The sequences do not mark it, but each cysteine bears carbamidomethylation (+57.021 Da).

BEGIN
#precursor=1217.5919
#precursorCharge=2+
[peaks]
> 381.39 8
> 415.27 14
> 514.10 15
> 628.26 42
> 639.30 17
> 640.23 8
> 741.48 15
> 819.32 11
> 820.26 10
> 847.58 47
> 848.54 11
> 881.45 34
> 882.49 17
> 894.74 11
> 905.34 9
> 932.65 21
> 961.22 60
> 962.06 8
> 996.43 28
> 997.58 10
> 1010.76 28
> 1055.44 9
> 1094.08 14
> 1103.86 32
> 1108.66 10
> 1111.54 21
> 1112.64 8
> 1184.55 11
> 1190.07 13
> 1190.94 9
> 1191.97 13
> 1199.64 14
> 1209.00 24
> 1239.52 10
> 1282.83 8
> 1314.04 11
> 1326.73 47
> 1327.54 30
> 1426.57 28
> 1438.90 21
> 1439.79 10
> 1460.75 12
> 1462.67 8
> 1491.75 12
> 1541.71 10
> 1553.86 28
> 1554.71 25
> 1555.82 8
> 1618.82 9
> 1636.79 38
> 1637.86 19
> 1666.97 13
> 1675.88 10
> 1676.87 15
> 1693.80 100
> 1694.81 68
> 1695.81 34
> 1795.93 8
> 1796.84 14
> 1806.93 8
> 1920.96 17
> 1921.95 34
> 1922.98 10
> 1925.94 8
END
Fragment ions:
  639.30 y5+
  881.45 y7+
  996.43 y8+
  1111.54 y9+
  1239.52 y10+
  1326.73 y11+
  1636.79 y14+
  1693.80 y15+
  847.58 y15++
  1806.93 y16+
  932.65 y17++
  1920.96 y18+
  961.22 y18++
  1010.76 y19++
  1103.86 y20++
  415.27 b3+
  628.26 b6+
  741.48 b7+
  1108.66 b11+
  1438.90 b14+
  1553.86 b15+
  1666.97 b16+
  1795.93 b17+
  1618.82 y14-H2O+
  1675.88 y15-H2O+
  1676.87 y15-NH3+
  640.23 y5+ iso1
  882.49 y7+ iso1
  997.58 y8+ iso1
  1112.64 y9+ iso1
  1327.54 y11+ iso1
  1439.79 b14+ iso1
  1554.71 b15+ iso1
  1637.86 y14+ iso1
  1694.81 y15+ iso1
Hits:
- [+27.9949]-SLWVGGIGPNVSKDDLEEEFSK | more likely than not
- S[+27.9949]LWVGGIGPNVSKDDLEEEFSK | less likely
The site of the modification is ambiguous.
Observed mass: 2433.169 Da

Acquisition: Biological source: Arabidopsis thaliana. The proteins were cleaved with trypsin. Note that the instrument was LTQ Orbitrap Velos. MS2 resolution: low (0.5 m/z tolerance).